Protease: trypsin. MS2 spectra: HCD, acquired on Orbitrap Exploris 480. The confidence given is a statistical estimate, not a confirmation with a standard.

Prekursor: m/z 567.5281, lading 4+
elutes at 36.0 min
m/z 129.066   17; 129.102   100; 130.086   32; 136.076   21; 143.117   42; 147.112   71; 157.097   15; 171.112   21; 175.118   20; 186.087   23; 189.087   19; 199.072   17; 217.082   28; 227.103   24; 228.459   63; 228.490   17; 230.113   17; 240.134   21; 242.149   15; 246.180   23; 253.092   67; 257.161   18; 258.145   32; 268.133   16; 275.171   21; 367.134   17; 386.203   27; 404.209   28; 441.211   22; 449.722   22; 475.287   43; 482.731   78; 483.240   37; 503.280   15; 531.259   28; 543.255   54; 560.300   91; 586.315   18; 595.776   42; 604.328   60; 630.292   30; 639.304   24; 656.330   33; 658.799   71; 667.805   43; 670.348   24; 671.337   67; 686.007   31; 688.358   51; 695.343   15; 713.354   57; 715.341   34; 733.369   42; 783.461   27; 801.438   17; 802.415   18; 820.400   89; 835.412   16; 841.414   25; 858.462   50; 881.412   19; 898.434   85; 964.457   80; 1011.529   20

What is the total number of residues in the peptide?
20 residues.

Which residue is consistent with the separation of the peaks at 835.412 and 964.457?
Peak-to-peak difference 129.045; matches glutamate (E), residue mass 129.043.

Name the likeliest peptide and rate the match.
DHNIRAQEPESGLSEETQVK
Reliability: 99%

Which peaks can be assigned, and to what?
y1-H2O+ 129.102, y1-NH3+ 130.086, int GL-CO 143.117, y1+ 147.112, int GL 171.112, int ES-CO 189.087, int ES-H2O 199.072, int ES 217.082, int EP 227.103, int TQ 230.113, int SGL-H2O 240.134, y2+ 246.180, b2+ 253.092, int SGL 258.145, b3+ 367.134, y4+ 475.287, b8++ 482.731, b9++ 531.259, y5-H2O+ 586.315, b10++ 595.776, y5+ 604.328, b11-H2O++ 630.292, b12-H2O++ 658.799, b12++ 667.805, b13-H2O++ 715.341, y6+ 733.369, y7+ 820.400, b7+ 835.412, b8+ 964.457
Further peaks fit a co-eluting peptide: QREELGQGLQGVEQK, charge 3, m/z 566.96; its peaks: y2+ 275.171, y4+ 503.280, y5+ 560.300, b5+ 656.330, y6+ 688.358, b6+ 713.354, y7+ 801.438, b7+ 841.414, y8+ 858.462, b8+ 898.434